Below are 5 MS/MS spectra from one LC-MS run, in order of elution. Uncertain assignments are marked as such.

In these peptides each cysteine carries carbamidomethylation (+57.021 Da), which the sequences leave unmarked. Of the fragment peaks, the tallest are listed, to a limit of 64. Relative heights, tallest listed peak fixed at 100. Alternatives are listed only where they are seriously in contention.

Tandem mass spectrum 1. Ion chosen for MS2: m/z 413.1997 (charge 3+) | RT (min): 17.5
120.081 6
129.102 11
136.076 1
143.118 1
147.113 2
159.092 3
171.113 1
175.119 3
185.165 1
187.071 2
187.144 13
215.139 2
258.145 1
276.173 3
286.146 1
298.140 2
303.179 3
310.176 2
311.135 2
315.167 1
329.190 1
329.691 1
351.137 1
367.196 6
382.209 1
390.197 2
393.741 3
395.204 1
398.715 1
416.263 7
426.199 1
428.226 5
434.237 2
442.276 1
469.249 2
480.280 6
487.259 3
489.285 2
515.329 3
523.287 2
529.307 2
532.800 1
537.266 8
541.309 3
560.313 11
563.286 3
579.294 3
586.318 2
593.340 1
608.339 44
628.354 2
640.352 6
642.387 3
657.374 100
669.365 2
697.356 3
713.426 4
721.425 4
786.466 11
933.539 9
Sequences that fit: {"KDAEAWFNEK": "65%"}
Peaks accounted for: y1-H2O 129.102, y4 537.266, imm F 120.081, imm W 159.092, y3 390.197, y1 147.113, b3-NH3 298.140, b4-H2O 426.199, b3 315.167, y2-H2O 258.145

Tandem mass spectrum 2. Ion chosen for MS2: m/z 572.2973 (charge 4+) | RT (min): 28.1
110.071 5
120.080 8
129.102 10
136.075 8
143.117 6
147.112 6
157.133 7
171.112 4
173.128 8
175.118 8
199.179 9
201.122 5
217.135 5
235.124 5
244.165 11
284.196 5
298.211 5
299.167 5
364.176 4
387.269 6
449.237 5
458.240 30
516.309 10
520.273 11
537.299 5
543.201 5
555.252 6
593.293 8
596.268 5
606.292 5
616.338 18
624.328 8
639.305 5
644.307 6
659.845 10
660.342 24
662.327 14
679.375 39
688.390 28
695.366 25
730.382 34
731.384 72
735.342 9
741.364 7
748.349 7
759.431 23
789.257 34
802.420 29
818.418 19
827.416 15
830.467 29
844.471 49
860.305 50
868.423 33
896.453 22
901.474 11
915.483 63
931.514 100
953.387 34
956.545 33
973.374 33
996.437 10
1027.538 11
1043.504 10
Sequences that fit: {"KVAGPVVVADHMGGAAM(+15.99)YELVR": "90%"}
Peaks accounted for: y5 679.375, b15++ 695.366, y4 516.309, b14++ 659.845, y1 175.118, imm Y 136.075, y3 387.269, y18+++ 644.307, imm H 110.071, b11++ 537.299

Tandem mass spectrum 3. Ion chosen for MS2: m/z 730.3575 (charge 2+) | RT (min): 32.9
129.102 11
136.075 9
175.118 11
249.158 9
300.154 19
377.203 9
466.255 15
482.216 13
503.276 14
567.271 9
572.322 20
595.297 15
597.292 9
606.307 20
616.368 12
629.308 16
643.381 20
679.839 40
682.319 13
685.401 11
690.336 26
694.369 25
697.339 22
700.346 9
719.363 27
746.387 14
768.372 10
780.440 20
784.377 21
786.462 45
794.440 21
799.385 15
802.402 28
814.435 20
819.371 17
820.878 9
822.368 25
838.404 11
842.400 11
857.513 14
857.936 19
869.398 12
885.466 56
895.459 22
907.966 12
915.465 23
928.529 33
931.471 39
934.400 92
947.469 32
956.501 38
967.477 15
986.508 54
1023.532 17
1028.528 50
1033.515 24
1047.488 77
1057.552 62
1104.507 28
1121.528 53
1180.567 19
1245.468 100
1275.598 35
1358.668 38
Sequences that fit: {"AIDLIDEACANVR": "90%"}
Peaks accounted for: y8 934.400, y9 1047.488, y11 1275.598, y6 690.336, b3 300.154, y7 819.371, y1 175.118

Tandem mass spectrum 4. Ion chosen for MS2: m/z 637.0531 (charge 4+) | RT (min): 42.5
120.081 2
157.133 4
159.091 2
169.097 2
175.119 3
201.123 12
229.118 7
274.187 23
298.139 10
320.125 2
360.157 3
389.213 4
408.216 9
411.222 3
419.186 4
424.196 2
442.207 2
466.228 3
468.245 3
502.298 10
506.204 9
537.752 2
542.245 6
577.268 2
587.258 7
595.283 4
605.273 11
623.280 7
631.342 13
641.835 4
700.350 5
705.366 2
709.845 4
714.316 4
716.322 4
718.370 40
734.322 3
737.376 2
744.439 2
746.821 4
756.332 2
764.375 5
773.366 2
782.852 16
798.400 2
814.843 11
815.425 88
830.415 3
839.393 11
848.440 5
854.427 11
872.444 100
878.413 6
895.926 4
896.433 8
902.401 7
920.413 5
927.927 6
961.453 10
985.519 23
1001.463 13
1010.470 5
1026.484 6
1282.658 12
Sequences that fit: {"ALDIMFILHAEHEM(+15.99)NCSTAAVR": "90%"}
Peaks accounted for: y2 274.187, y14-CH4SO++ 782.852, y17++ 1001.463, y14++ 814.843, y9-CH4SO 961.453, y16-CH4SO++ isotope 896.433, y16++ 927.927, y8 878.413, y7 764.375, y16-CH4SO++ 895.926, a2 157.133, y1 175.119, b19+++ 734.322, imm F 120.081

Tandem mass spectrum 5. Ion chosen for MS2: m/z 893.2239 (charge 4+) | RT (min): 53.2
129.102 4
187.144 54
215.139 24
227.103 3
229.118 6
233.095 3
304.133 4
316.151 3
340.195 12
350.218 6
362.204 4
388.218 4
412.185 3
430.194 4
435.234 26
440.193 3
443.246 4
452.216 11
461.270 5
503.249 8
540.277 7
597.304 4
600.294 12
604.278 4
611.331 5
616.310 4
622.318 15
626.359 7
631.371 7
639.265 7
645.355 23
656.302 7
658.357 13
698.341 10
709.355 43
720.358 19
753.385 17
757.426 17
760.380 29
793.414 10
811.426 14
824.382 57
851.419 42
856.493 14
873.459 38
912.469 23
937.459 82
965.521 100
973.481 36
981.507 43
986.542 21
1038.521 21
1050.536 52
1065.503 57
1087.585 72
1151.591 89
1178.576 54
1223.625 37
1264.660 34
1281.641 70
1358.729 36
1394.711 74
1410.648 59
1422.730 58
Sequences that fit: {"TLLDSNPELYIHVIPNKAEGTLTLIDSGIGM(+15.99)TK": "90%"}
Peaks accounted for: b17-H2O++ 965.521, y11 1151.591, y9 937.459, y21++ 1087.585, y14 1422.730, y8 824.382, a2 187.144, y10 1050.536, y19++ 981.507, y7 709.355, y9-CH4SO 873.459, y12 1264.660, y8-CH4SO 760.380, b2 215.139, y7-CH4SO 645.355, y10-CH4SO 986.542, int PELYIH 753.385, y6 622.318, int PNK 340.195, y4 452.216, int PELY 503.249, int PNKAE 540.277, int LD 229.118, int IHV 350.218, y4-CH4SO 388.218, b4 443.246, y1-H2O 129.102, int PE 227.103

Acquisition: The specimen is from Polytomella sp. SAG 198.80. The sample: strain: SAG 198.80; material: cells; medium: HBP medium with butyrate (1 gC/L); time: exponential growth phase. Digestion protease: trypsin. Which instrument? Q Exactive HF.